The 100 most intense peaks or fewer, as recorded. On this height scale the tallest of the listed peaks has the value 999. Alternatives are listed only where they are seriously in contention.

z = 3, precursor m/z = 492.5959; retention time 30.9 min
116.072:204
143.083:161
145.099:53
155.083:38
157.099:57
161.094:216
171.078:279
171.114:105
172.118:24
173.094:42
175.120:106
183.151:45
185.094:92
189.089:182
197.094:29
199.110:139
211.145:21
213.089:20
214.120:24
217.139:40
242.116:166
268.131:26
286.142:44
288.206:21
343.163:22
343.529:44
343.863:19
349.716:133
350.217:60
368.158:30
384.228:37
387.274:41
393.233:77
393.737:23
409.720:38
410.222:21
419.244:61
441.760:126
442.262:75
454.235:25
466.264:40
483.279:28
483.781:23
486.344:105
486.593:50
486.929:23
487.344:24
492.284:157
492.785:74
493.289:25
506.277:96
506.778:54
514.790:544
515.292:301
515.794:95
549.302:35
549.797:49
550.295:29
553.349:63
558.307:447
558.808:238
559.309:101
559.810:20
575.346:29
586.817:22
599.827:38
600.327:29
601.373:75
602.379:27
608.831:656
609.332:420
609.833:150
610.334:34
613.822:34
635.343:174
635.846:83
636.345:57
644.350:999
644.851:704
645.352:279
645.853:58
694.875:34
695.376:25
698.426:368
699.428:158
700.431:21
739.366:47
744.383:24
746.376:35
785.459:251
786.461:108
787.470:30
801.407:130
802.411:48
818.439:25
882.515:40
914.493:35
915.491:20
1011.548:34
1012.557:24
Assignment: STATSPLGGERPFR, 99%
Mass error: +8.8 ppm; Matched intensity: 72%; Bonds covered: 10 of 13; Source protein: LIM and calponin homology domains-containing protein 1 (LIMCH1, Q9UPQ0); Measured neutral mass: 1474.766 Da; Residues whose order the peaks leave open: G8-E10, P12-F13
What each peak is: 145.099 is int. TA-CO, 155.083 is int. TA-H2O, 157.099 is int. SP-CO, 161.094 is a2, 171.078 is b2-H2O, 171.114 is int. LG, 172.118 is int. LG 13C, 173.094 is int. TA, 175.120 is y1, 183.151 is int. PL-CO, 185.094 is int. SP, 189.089 is b2, 211.145 is int. PL, 242.116 is b3-H2O, 268.131 is int. TSP-H2O, 286.142 is int. TSP, 343.163 is b4-H2O, 409.720 is y7 2+, 410.222 is y7 2+ 13C, 419.244 is y3, 454.235 is int. PLGGE, 466.264 is y8 2+, 486.593 is precursor-H2O 3+, 486.929 is precursor-H2O 3+ 13C, 506.277 is y9-NH3 2+, 506.778 is y9-NH3 2+ 13C, 514.790 is y9 2+, 515.292 is y9 2+ 13C, 515.794 is y9 2+ 13C2, 549.302 is y10-H2O 2+, 549.797 is y10-NH3 2+, 550.295 is y10-NH3 2+ 13C, 558.307 is y10 2+, 558.808 is y10 2+ 13C, 559.309 is y10 2+ 13C2, 559.810 is y10 2+ 13C3, 575.346 is y4, 599.827 is y11-H2O 2+, 600.327 is y11-H2O 2+ 13C, 608.831 is y11 2+, 609.332 is y11 2+ 13C, 609.833 is y11 2+ 13C2, 610.334 is int. PLGGER, 635.343 is y12-H2O 2+, 635.846 is y12-H2O 2+ 13C, 636.345 is y12-H2O 2+ 13C2, 644.350 is y12 2+, 644.851 is y12 2+ 13C, 645.352 is y12 2+ 13C2, 645.853 is y12 2+ 13C3, 694.875 is y13 2+, 695.376 is y13 2+ 13C, 744.383 is y6-NH3, 801.407 is y7-NH3, 802.411 is y7-NH3 13C, 818.439 is y7, 914.493 is y8-NH3, 915.491 is y8-NH3 13C, 1011.548 is y9-NH3, 1012.557 is y9-NH3 13C

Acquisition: The biological source of the sample is Homo sapiens. How were the ions fragmented? By HCD.